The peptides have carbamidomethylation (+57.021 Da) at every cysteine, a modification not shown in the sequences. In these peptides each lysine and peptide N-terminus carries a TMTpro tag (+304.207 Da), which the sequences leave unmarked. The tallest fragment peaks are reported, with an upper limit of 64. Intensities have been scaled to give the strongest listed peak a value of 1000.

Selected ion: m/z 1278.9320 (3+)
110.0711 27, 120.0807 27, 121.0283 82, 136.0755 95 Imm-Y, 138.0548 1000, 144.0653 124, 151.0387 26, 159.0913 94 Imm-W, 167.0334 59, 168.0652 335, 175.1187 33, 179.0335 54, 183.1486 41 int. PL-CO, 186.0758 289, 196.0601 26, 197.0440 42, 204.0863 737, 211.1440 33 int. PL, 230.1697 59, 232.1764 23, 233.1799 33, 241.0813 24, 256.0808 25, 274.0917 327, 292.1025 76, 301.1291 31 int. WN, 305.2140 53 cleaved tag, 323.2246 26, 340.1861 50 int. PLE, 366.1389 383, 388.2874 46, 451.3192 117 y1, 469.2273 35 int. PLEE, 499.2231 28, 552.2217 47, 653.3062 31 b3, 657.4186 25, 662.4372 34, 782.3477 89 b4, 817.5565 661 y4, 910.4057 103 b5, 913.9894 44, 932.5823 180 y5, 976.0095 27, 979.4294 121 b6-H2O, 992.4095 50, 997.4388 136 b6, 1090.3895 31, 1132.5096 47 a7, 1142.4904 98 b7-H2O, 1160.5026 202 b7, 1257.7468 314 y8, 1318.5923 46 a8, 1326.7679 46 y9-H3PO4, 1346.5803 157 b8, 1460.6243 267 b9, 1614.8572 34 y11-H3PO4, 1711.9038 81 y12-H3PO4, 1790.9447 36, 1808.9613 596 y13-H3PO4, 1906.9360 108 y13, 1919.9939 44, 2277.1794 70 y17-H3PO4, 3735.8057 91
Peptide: GMCEQSYWNPLEEPPCQS(ph)PLDDPLRK (0.99)
Calculated monoisotopic mass: 3833.7750 Da
Mass error: -0.2 ppm
Explained intensity: 48%
Backbone bonds with an ion: 12 of 25
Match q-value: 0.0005
Protein match: Tetratricopeptide repeat protein 7B (Ttc7b, A0A8I6A7F1)
Residues: 272-297
Species: Rattus norvegicus
Measured neutral mass: 3833.774 Da
Residues whose order the peaks leave open: G1-C3, P10-E13, P14-S18, P19-D21, P23-R25

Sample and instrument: Sample from Rattus norvegicus. Sample details: material: hippocampus; time: aged (70 weeks old at start); extract: phosphopeptide enrichment; tmt mix: ethanol gavage and water gavage rats; fraction: 11. Enzyme: trypsin. The experiment used Q Exactive HF as its mass spectrometer.